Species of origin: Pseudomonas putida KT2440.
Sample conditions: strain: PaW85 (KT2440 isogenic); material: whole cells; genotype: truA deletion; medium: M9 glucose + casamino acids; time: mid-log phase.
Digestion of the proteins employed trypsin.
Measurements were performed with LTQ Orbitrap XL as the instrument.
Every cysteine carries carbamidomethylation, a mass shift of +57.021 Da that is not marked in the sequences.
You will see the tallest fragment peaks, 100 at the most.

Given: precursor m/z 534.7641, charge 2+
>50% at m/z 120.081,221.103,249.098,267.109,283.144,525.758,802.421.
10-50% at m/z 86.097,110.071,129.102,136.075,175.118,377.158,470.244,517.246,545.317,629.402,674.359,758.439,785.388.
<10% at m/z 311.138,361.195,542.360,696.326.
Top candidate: EHQEALWR
Match confidence: high
Modifications: none; Theoretical neutral mass: 1067.5148 Da; Mass error: -1.1 ppm; Observed mass: 1067.514 Da
Assignments:
86.097  imm(L/I)
110.071  imm(H)
175.118  y1
249.098  b2-H2O
267.109  b2
361.195  y2
377.158  b3-H2O
470.244  y7 2+
525.758  p-H2O 2+
545.317  y4
674.359  y5
785.388  y6-NH3
802.421  y6